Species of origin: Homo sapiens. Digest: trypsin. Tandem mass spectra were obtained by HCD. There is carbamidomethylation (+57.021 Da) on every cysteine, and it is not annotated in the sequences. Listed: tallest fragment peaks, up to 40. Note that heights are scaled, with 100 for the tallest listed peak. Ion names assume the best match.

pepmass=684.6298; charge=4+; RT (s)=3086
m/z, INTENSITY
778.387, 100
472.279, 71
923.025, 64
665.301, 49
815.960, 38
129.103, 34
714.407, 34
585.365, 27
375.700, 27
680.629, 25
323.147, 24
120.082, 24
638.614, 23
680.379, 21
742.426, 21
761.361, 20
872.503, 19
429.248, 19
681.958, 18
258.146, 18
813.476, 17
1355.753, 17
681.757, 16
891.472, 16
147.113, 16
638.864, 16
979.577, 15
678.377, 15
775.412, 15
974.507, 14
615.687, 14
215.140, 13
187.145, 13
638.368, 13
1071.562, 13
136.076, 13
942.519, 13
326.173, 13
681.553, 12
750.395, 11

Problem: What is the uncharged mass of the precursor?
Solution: 2734.490 Da, obtained as 4 × (m/z − 1.00728).

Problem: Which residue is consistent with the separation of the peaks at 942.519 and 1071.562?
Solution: The match is glutamate (E): gap 129.043, residue mass 129.043.

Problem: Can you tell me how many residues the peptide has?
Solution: Residue count: 24.

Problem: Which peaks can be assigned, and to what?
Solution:
* 120.082 = immonium F
* 129.103 = y1-H2O
* 147.113 = y1
* 187.145 = int IT-CO
* 215.140 = int IT
* 258.146 = y2-H2O
* 323.147 = b3
* 326.173 = int PVE
* 472.279 = y4
* 585.365 = y5
* 615.687 = y16^3
* 638.368 = y22^4
* 638.614 = y22^4 iso1
* 638.864 = y22^4 iso2
* 665.301 = b6
* 678.377 = y12^2
* 680.379 = precursor-NH3^4
* 680.629 = precursor-NH3^4 iso1
* 714.407 = y6
* 742.426 = y13^2
* 750.395 = a7
* 761.361 = b7-NH3
* 778.387 = b7
* 813.476 = y7
* 815.960 = y14^2
* 872.503 = y15^2
* 891.472 = b8
* 923.025 = y16^2
* 942.519 = y8
* 974.507 = b9-H2O
* 979.577 = y17^2
* 1071.562 = y9
* 1355.753 = y12

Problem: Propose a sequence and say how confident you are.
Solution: ANHLDNIITIFKGKVEEVELPVEK (99%)